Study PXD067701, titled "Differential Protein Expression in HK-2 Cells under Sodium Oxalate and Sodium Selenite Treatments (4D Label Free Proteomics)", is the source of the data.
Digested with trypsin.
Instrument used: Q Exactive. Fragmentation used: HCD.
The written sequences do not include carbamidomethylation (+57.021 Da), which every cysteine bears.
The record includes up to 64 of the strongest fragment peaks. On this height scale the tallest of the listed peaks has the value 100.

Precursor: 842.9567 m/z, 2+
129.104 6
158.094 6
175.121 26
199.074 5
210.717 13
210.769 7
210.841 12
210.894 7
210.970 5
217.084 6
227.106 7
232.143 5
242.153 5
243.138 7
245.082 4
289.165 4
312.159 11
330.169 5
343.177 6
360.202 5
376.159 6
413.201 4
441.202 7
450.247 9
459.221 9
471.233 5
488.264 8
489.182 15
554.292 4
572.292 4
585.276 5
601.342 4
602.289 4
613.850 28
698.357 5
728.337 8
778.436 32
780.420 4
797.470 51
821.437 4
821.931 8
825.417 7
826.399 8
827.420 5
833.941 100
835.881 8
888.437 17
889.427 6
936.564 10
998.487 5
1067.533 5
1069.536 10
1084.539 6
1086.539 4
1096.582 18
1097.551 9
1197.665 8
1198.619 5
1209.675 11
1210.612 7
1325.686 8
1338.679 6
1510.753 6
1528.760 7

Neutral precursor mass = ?
Using (m/z − 1.00728) × 2, the mass is 1683.899 Da.

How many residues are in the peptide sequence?
Residues: 14.

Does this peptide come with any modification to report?
No reportable modification.

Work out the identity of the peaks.
175.121 y1 +R; 232.143 y2 +G; 360.202 y3 +Q; 488.264 y4 +Q; 601.342 y5 +L; 797.470 y7 +PV; 613.850 y10²⁺ +LCR; 778.436 y13²⁺ +SLE; 217.084 b2 +ES; 330.169 b3 +L; 459.221 b4 +E; 572.292 b5 +L; 888.437 b7 +CR; 1084.539 b9 +PV; 1325.686 b11 +LQ; 158.094 y1-NH3; 343.177 y3-NH3; 471.233 y4-NH3; 936.564 y8-NH3; 1096.582 y9-NH3; 1209.675 y10-NH3; 199.074 b2-H2O; 312.159 b3-H2O; 441.202 b4-H2O; 554.292 b5-H2O; 1067.533 b9-NH3; 833.941 precursor-H2O²⁺; 242.153 internal LQ; 243.138 internal LE

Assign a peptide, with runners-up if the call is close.
#1 ESLELCRPVLQQGR (very strong, 99%)

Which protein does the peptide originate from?
Clathrin heavy chain 1 (CLTC, Q00610), residues 431 to 444.